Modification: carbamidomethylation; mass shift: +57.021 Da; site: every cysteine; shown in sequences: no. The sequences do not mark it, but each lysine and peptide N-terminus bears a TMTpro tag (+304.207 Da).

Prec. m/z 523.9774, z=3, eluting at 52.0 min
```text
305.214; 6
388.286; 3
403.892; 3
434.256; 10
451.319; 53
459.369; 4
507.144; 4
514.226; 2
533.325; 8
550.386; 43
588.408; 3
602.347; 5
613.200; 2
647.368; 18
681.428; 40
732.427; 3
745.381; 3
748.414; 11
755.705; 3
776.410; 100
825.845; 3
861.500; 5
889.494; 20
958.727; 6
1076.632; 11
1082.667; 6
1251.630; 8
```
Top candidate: EVNEIMVK
Confidence: 99%
Not ruled out: n/a
Modifications: only the fixed ones; Formula: C57[13C]14H122N12[15N]4O20S; Monoisotopic mass: 1568.9093 Da; Bond coverage: 7 of 7; Protein match: Mitochondrial 10-formyltetrahydrofolate dehydrogenase (ALDH1L2, Q3SY69); Organism: Homo sapiens; Observed mass: 1568.910 Da
Assignments:
whole tag: 305.214
b1: 434.256
y1: 451.319
b2: 533.325
y2: 550.386
b3: 647.368
y3: 681.428
a4: 748.414
b4: 776.410
a5: 861.500
b5: 889.494

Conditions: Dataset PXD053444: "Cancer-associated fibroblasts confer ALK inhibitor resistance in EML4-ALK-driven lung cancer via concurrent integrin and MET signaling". Sample organism: Homo sapiens. The sample: run type: fraction series; extract: whole proteome (no phospho-enrichment); tmt channels: vehicle (DMSO) or ALK inhibitor (AL1), monoculture or coculture with fibroblasts, 4 replicates each; fraction: 13. Digestion: trypsin. The measurements were made on Q Exactive.